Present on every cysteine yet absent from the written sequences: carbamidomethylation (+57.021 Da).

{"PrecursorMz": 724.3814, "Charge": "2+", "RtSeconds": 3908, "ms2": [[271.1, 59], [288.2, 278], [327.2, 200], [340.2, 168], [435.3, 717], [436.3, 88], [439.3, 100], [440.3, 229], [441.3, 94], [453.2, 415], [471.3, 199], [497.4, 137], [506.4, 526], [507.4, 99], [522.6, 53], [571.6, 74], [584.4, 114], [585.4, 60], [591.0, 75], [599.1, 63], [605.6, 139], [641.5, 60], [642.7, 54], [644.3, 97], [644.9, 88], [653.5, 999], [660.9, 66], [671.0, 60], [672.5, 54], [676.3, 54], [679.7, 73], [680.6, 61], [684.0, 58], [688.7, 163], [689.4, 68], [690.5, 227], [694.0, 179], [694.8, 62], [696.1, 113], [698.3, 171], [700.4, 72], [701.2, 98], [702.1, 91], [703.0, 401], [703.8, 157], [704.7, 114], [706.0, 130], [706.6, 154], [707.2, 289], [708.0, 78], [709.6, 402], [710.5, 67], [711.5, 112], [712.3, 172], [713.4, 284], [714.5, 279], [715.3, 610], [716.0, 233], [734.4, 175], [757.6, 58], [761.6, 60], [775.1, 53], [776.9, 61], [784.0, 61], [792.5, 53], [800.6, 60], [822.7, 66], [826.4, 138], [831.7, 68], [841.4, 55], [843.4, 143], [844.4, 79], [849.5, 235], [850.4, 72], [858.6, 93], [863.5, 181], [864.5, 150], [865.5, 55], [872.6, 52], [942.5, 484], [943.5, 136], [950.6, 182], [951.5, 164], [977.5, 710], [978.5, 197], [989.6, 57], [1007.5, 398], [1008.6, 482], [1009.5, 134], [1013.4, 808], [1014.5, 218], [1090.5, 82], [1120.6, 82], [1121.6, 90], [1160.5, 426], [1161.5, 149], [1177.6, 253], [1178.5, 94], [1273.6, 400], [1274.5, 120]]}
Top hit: [Carbamyl]-VQSLQDEVAFLR, probability 0.90
Calculated mass: 1446.7467 Da; Precursor mass error: +1.1 ppm; Backbone bonds with an ion: 11 of 11; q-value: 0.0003; Protein's organism: Mus musculus; Residues the ladder does not order: none
Peak assignments:
  271.1 b_2
  288.2 y_2
  340.2 b_3-H2O
  435.3 y_3
  436.3 y_3 isotope
  453.2 b_4-H2O
  471.3 b_4
  506.4 y_4
  507.4 y_4 isotope
  653.5 y_11^2
  715.3 prec-H2O^2
  734.4 y_6
  826.4 b_7-NH3
  843.4 b_7
  844.4 b_7 isotope
  849.5 y_7
  850.4 y_7 isotope
  942.5 b_8
  943.5 b_8 isotope
  977.5 y_8
  978.5 y_8 isotope
  1013.4 b_9
  1014.5 b_9 isotope
  1090.5 y_9
  1160.5 b_10
  1161.5 b_10 isotope
  1177.6 y_10
  1178.5 y_10 isotope
  1273.6 b_11
  1274.5 b_11 isotope

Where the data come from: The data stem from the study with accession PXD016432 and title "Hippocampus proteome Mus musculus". Organism(s): Mus musculus. Digestion enzyme: trypsin. Fragmentation was carried out by CID, with Orbitrap Fusion ETD as the instrument. Fragment m/z values are accurate only to about 0.5.